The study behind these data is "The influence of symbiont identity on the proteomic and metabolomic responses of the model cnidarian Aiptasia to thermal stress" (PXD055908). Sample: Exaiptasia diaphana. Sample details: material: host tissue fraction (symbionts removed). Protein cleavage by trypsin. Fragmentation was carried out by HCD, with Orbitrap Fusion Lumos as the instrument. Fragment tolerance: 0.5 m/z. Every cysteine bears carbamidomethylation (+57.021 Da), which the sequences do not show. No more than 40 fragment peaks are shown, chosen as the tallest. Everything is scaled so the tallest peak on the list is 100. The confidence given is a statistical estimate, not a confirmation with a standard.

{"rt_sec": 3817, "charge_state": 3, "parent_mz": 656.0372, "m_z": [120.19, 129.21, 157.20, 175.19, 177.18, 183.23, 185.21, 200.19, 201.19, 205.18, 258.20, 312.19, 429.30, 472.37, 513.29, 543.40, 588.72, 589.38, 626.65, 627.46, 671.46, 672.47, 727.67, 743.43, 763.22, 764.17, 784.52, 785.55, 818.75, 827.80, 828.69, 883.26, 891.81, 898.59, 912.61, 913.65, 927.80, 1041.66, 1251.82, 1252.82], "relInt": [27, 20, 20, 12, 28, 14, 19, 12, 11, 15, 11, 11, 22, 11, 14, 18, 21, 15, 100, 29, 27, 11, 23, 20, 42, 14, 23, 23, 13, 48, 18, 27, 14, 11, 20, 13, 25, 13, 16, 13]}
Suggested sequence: IAQEASDPLEKLQAALLR (99%)
Modifications: none
Monoisotopic mass: 1965.0895 Da
Mass error: +0.1 ppm
Explained intensity: 52%
Bonds covered: 12 of 17
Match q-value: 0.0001
Protein match: EF-hand domain-containing protein (A0A913X2K3)
Location: 16-33
Precursor neutral mass: 1965.090 Da
Residues the ladder does not order: I1-A2, S6-D7, P8-L9, A15-L17
Ions assigned:
* 175.19 = y1
* 185.21 = b2
* 472.37 = y4
* 513.29 = b5
* 543.40 = y5
* 626.65 = y11^2
* 671.46 = y6
* 672.47 = y6 M+1
* 727.67 = y13^2
* 763.22 = y14^2
* 784.52 = y7
* 827.80 = y15^2
* 891.81 = y16^2
* 912.61 = y8
* 913.65 = y8 M+1
* 1041.66 = y9
* 1251.82 = y11
* 1252.82 = y11 M+1